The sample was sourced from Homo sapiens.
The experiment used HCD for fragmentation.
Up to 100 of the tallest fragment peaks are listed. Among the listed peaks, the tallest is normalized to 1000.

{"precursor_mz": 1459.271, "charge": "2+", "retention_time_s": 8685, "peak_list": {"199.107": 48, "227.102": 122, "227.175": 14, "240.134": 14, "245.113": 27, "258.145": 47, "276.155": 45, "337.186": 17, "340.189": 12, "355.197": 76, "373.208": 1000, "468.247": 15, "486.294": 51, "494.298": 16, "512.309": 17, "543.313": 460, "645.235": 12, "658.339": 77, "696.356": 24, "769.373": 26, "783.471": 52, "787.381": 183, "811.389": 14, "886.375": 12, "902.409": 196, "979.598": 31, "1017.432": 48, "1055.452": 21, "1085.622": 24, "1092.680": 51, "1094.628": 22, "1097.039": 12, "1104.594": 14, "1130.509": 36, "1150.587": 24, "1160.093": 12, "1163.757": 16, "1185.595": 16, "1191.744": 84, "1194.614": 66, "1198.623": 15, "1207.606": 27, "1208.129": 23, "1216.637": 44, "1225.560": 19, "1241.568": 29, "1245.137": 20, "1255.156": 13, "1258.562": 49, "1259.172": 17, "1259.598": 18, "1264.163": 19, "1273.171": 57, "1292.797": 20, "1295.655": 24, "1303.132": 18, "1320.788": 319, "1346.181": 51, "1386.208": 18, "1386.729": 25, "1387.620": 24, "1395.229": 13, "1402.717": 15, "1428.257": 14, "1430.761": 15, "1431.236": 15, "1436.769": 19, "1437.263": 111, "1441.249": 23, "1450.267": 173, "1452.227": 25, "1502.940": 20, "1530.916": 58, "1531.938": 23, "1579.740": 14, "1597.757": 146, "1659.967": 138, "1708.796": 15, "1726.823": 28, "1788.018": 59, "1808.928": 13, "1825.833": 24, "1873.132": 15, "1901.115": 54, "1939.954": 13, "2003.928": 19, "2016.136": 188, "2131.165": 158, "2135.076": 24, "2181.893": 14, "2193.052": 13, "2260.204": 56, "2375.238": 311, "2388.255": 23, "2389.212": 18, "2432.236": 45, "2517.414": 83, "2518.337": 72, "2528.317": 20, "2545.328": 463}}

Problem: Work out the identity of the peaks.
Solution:
- 276.155: y2+
- 373.208: y3+
- 486.294: y4+
- 543.313: y5+
- 658.339: y6+
- 787.381: y7+
- 902.409: y8+
- 1017.432: y9+
- 1130.509: y10+
- 1258.562: y11+
- 1387.620: y12+
- 1597.757: y14+
- 1726.823: y15+
- 2135.076: y19+
- 2388.255: y21+
- 1194.614: y21++
- 1245.137: y22++
- 1295.655: y23++
- 1346.181: y24++
- 1402.717: y25++
- 227.175: b2+
- 783.471: b7+
- 979.598: b9+
- 1092.680: b10+
- 1191.744: b11+
- 1320.788: b12+
- 1530.916: b14+
- 1659.967: b15+
- 1788.018: b16+
- 1901.115: b17+
- 2016.136: b18+
- 2131.165: b19+
- 2260.204: b20+
- 2375.238: b21+
- 2432.236: b22+
- 1216.637: b22++
- 2545.328: b23+
- 1273.171: b23++
- 1386.208: b25++
- 258.145: y2-H2O+
- 355.197: y3-H2O+
- 769.373: y7-H2O+
- 1241.568: y11-NH3+
- 1579.740: y14-H2O+
- 1708.796: y15-H2O+
- 1185.595: y21-H2O++
- 512.309: b5-H2O+
- 1207.606: b22-H2O++
- 1208.129: b22-NH3++
- 2528.317: b23-NH3+
- 1264.163: b23-H2O++
- 1163.757: a11+
- 1292.797: a12+
- 1450.267: parent-H2O++
- 199.107: int. TP
- 227.102: int. EP
- 340.189: int. EPL
- 468.247: int. PLEQ
- 696.356: int. PLEQLD

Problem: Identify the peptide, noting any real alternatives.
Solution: LLTTTPRPVIVEPLEQLDDEDGLPEK (confident, 99%)

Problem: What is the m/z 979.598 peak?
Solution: m/z 979.598 is due to b9+, that is, the first 9 residues (LLTTTPRPV), charge 1+.

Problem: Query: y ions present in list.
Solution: y2, y3, y4, y5, y6, y7, y8, y9, y10, y11, y12, y14, y15, y19, y21, y22, y23, y24 and y25.